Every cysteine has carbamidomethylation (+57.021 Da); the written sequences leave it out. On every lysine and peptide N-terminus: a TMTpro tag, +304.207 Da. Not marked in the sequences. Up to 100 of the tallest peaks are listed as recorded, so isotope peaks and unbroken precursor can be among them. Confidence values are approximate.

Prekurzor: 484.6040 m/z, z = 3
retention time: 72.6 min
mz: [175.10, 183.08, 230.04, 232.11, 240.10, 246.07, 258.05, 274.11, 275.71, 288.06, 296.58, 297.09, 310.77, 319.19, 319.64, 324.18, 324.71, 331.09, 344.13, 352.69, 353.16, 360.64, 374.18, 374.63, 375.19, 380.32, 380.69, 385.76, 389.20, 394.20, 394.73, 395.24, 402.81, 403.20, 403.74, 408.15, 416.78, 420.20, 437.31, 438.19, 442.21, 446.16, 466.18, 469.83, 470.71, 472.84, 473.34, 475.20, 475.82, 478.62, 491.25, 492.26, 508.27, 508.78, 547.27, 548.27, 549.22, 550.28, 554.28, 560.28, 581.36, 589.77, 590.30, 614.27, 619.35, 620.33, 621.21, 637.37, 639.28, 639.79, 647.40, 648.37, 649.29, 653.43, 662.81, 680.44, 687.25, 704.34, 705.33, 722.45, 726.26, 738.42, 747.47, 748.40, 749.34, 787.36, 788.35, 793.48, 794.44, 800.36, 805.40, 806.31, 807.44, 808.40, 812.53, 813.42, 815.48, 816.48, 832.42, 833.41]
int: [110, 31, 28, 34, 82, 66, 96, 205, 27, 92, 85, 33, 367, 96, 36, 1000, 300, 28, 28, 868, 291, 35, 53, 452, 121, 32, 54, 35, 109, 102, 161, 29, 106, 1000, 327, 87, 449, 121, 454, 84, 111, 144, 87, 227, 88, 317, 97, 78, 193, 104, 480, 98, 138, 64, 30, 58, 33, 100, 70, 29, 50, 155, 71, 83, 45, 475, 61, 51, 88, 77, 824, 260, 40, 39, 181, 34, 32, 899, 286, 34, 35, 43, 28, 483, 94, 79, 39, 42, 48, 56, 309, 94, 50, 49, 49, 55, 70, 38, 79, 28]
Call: WEQGPLYVR (99%)
PTMs: only the fixed ones
Formula: C62[13C]7H103N15[15N]2O17
Theoretical neutral mass: 1450.7893 Da
Precursor error: +0.6 ppm
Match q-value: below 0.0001
Protein's organism: Streptomyces formicae
Order taken from the database: none
Fragment ions: y1 at 175.10, y2 at 274.11, y4 2+ at 275.71, y5 2+ at 324.18, y6 2+ at 352.69, b4-H2O 2+ at 394.20, b4 2+ at 403.20, y7 2+ at 416.78, y3-NH3 at 420.20, y3 at 437.31, y3 iso1 at 438.19, prec-H2O 3+ at 478.62, b1 at 491.25, b1 iso1 at 492.26, b6 2+ at 508.27, y4 at 550.28, b7 2+ at 589.77, b2 at 620.33, b2 iso1 at 621.21, b8 2+ at 639.28, y5 at 647.40, y5 iso1 at 648.37, y6 at 704.34, y6 iso1 at 705.33, b3 at 748.40, b3 iso1 at 749.34, b4 at 805.40, b4 iso1 at 806.31, y7 at 832.42, y7 iso1 at 833.41

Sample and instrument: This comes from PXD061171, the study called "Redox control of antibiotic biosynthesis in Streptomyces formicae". Sample organism: Streptomyces formicae. Sample conditions: material: whole-cell biomass; medium: SFM agar; time: 5 days growth. Peptides were produced with trypsin as the protease. Spectra from Orbitrap Eclipse, fragmentation method CID. Expect fragment mass errors of up to 0.5 m/z.